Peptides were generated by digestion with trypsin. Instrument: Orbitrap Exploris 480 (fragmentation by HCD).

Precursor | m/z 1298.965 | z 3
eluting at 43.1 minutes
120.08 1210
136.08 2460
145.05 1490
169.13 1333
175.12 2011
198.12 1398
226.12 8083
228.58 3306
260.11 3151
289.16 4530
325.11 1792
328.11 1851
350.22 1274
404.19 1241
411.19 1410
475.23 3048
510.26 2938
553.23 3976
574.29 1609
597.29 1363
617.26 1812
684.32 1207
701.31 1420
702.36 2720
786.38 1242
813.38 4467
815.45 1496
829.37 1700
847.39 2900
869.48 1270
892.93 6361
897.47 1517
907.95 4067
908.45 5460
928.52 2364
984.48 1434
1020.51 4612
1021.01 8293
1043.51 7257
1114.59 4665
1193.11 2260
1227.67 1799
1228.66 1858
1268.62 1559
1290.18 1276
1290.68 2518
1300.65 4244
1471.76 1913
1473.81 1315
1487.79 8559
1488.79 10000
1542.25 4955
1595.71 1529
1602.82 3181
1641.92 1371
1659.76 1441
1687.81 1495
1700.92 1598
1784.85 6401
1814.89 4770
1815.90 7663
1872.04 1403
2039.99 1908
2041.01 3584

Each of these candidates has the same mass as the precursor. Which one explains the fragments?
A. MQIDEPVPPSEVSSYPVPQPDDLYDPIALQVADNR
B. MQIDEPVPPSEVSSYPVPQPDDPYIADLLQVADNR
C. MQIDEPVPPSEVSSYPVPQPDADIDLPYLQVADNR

B. How many b and y ions does each candidate match? 17 for A, 19 for B and 16 for C.

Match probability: 99%
Peak assignments: imm(Y) = 136.08 | y1 = 175.12 | b2 = 260.11 | y2 = 289.16 | int PDD = 328.11 | y3 = 404.19 | int PPSE = 411.19 | y4 = 475.23 | int PPSEV = 510.26 | int PQPDD = 553.23 | y5 = 574.29 | int PPSEVS = 597.29 | b5 = 617.26 | int PDDPYI = 701.31 | y6 = 702.36 | b7 = 813.38 | y16(2+) = 907.95 | y16(2+) isotope = 908.45 | y8 = 928.52 | y18(2+) = 1020.51 | y18(2+) isotope = 1021.01 | y10 = 1114.59 | y11 = 1227.67 | y13 = 1487.79 | y13 isotope = 1488.79 | y14 = 1602.82 | b15 = 1659.76 | y16 = 1814.89 | y16 isotope = 1815.90 | y18 = 2039.99